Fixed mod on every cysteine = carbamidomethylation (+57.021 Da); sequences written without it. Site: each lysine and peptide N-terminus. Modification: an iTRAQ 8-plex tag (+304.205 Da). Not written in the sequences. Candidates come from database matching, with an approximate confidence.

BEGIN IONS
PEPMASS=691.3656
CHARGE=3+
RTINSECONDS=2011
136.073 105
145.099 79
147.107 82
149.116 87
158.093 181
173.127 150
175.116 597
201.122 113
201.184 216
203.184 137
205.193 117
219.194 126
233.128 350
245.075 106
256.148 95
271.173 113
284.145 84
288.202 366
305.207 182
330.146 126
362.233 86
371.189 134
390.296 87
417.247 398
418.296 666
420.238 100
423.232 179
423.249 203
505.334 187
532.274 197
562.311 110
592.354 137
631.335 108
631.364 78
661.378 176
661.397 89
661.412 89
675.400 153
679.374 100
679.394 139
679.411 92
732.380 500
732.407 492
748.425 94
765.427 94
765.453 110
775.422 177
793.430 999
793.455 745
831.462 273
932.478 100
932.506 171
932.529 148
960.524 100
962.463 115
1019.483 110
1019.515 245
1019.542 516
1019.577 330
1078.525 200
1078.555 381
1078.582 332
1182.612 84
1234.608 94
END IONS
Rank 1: ISSSNPYSTVTVDELR
Estimated probability: 99%
Chemical formula: C82[13C]7H146N23[15N]O32
Theoretical neutral mass: 2071.0740 Da
Error: +0.5 ppm
Intensity explained: 49%
Protein: Actinin alpha 2 (ACTN2, A0ABI7XGL5)
Protein's organism: Felis catus
Measured neutral mass: 2071.075 Da
Marked peaks: y1+ = 175.116; y2+ = 288.202; y3+ = 417.247; y4+ = 532.274; y5+ = 631.335; y6+ = 732.380; y7+ = 831.462; y8+ = 932.506; y9+ = 1019.542; y10+ = 1182.612; b1+ = 418.296; b2+ = 505.334; b3+ = 592.354; b4+ = 679.394; b5+ = 793.430; y1-NH3+ = 158.093; y2-NH3+ = 271.173; b4-H2O+ = 661.378; b5-H2O+ = 775.422; a1+ = 390.296; internal TV-CO = 173.127; internal TV = 201.122; internal DE = 245.075; imm Y = 136.073

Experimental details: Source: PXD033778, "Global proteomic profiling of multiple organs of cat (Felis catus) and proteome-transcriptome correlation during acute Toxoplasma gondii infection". The sample originates from Felis catus. Protease for the digest: trypsin. Data acquired on TripleTOF 5600.